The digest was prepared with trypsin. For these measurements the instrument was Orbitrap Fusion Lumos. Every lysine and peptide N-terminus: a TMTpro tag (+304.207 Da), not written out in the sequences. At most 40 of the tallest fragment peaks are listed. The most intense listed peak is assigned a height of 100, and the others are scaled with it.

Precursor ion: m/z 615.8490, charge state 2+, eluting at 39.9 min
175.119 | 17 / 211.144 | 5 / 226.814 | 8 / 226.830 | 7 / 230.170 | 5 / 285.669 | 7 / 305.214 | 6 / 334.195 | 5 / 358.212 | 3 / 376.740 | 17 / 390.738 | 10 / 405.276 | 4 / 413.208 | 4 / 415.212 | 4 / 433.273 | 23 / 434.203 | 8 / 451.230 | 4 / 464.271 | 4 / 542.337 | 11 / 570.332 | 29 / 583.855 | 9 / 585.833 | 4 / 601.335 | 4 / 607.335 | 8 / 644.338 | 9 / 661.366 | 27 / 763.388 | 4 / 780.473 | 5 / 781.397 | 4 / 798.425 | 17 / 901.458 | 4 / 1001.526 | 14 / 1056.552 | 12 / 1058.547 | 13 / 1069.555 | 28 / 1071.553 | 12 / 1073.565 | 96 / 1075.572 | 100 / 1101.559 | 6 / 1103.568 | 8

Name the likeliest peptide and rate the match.
QHPIFER [very strong, 99%]

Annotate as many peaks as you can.
175.119,y1
305.214,cleaved tag
358.212,PIF internal
390.738,b4²⁺
405.276,a1
433.273,b1
434.203,y3-NH3
451.230,y3
464.271,b5²⁺
542.337,a2
570.332,b2
607.335,precursor-NH3²⁺
644.338,y5-NH3
661.366,y5
780.473,b4
781.397,y6-NH3
798.425,y6

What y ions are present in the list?
y1, y3, y5 and y6.

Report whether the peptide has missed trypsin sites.
Zero.